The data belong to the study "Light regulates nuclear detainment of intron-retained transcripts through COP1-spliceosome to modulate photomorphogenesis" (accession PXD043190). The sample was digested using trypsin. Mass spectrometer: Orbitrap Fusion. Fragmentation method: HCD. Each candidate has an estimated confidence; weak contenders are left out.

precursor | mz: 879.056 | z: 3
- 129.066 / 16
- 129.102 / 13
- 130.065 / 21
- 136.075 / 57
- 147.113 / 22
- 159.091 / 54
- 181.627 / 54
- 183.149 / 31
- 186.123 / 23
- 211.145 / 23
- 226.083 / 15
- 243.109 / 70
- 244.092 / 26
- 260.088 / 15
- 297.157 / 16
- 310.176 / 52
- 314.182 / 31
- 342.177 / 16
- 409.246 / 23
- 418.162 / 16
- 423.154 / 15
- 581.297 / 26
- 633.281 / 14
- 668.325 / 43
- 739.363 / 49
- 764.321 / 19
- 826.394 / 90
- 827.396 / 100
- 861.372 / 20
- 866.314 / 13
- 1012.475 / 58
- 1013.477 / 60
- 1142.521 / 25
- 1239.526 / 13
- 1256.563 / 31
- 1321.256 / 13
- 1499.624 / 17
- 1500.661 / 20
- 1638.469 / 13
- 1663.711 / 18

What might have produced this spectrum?
1. GANVDGYSPIYNENEWSASGDVYK | 99%

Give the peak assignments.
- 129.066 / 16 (b2)
- 129.102 / 13 (y1-18)
- 130.065 / 21 (unassigned)
- 136.075 / 57 (immonium Y)
- 147.113 / 22 (y1)
- 159.091 / 54 (immonium W)
- 181.627 / 54 (unassigned)
- 183.149 / 31 (int. PI-28)
- 186.123 / 23 (unassigned)
- 211.145 / 23 (int. PI)
- 226.083 / 15 (b3-17)
- 243.109 / 70 (b3)
- 244.092 / 26 (int. NE)
- 260.088 / 15 (int. SGD)
- 297.157 / 16 (unassigned)
- 310.176 / 52 (y2)
- 314.182 / 31 (a4)
- 342.177 / 16 (b4)
- 409.246 / 23 (y3)
- 418.162 / 16 (unassigned)
- 423.154 / 15 (int. DGYS)
- 581.297 / 26 (y5)
- 633.281 / 14 (unassigned)
- 668.325 / 43 (y6)
- 739.363 / 49 (y7)
- 764.321 / 19 (b8)
- 826.394 / 90 (y8)
- 827.396 / 100 (unassigned)
- 861.372 / 20 (b9)
- 866.314 / 13 (unassigned)
- 1012.475 / 58 (y9)
- 1013.477 / 60 (y9+i)
- 1142.521 / 25 (unassigned)
- 1239.526 / 13 (unassigned)
- 1256.563 / 31 (unassigned)
- 1321.256 / 13 (unassigned)
- 1499.624 / 17 (unassigned)
- 1500.661 / 20 (unassigned)
- 1638.469 / 13 (unassigned)
- 1663.711 / 18 (unassigned)

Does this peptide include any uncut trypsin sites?
No missed sites.

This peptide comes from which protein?
Photosystem II 10 kDa polypeptide, chloroplastic (PSBR, P27202), residues 85 to 108.